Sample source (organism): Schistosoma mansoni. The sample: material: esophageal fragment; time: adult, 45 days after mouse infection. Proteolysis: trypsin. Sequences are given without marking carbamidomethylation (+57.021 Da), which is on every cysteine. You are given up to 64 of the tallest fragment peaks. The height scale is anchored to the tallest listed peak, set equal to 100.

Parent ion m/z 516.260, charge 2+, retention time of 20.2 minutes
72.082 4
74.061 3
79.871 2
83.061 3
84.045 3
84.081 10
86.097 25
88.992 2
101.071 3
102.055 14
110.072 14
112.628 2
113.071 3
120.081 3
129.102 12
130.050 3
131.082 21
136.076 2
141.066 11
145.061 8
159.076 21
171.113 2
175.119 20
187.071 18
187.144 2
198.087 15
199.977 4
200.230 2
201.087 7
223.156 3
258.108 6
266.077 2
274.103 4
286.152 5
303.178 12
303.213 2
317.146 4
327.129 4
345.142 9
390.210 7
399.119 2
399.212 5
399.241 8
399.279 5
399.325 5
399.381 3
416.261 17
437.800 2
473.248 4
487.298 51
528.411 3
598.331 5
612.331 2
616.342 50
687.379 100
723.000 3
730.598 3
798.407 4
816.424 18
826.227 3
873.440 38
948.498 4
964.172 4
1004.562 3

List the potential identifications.
#1 ASGEAEAIQR - confident

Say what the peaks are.
175.119 is y1 +R, 303.178 is y2 +Q, 416.261 is y3 +I, 487.298 is y4 +A, 616.342 is y5 +E, 687.379 is y6 +A, 816.424 is y7 +E, 873.440 is y8 +G, 159.076 is b2 +AS, 345.142 is b4 +GE, 286.152 is y2-NH3, 598.331 is y5-H2O, 798.407 is y7-H2O, 141.066 is b2-H2O, 198.087 is b3-H2O, 327.129 is b4-H2O, 131.082 is a2, 317.146 is a4, 145.061 is SG internal, 187.071 is GE internal, 201.087 is EA internal, 258.108 is GEA internal, 274.103 is SGE internal, 84.045 is imm. E-H2O, 86.097 is imm. L/I, 101.071 is imm. Q, 102.055 is imm. E

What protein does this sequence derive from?
SPFH domain / Band 7 family protein, putative (A0A3Q0KHL1), residues 235 to 244; number of other genes with the same peptide: 1.

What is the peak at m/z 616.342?
The identity of the m/z 616.342 peak is y5: the last 5 residues (EAIQR), charge 1+.

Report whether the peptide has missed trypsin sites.
Missed sites: 0.